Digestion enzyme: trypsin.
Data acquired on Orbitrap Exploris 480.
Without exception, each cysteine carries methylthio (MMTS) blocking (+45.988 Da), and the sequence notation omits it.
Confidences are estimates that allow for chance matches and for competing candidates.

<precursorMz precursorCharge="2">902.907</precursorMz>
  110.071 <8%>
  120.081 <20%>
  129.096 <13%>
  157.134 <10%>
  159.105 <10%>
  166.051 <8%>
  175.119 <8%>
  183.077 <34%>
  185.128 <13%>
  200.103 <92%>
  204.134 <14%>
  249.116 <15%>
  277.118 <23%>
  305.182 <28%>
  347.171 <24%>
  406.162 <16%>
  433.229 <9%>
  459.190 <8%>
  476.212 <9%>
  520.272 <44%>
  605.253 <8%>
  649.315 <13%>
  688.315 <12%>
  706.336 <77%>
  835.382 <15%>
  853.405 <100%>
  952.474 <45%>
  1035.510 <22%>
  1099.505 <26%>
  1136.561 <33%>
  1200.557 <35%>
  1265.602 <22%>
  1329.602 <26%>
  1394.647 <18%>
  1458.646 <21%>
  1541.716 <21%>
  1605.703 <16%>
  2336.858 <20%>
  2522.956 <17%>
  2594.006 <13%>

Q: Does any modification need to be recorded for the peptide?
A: Yes; oxidation on M7.

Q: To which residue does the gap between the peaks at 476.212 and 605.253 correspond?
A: Peak-to-peak difference 129.041; matches glutamate (E), residue mass 129.043.

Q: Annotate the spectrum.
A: y2 +GK (204.134), y3 +T (305.182), y5 +SQ (520.272), y6 +E (649.315), y7 +G (706.336), y8 +F (853.405), y9 +V (952.474), y10 +M(ox) (1099.505), y11 +T (1200.557), y12 +E (1329.602), y13 +E (1458.646), y14 +F (1605.703), b2 +AQ (200.103), b3 +F (347.171), b4 +E (476.212), b5 +E (605.253), y10-CH4SO (1035.510), y11-CH4SO (1136.561), y12-CH4SO (1265.602), y13-CH4SO (1394.647), y14-CH4SO (1541.716), b2-NH3 (183.077), b4-NH3 (459.190), internal FE (277.118), internal FEE (406.162), F immonium (120.081)

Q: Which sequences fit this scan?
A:
  AQFEETM(ox)VFGESQTGK | 99%

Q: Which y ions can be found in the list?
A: y2, y3, y5, y6, y7, y8, y9, y10, y11, y12, y13 and y14.

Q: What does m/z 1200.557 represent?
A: That's y11 at m/z 1200.557, in other words the last 11 residues (TMVFGESQTGK), charge 1+.

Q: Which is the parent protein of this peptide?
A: Arylsulfatase A (EOD39_11381, A0A444UP46, Acipenser ruthenus), residues 487 to 502.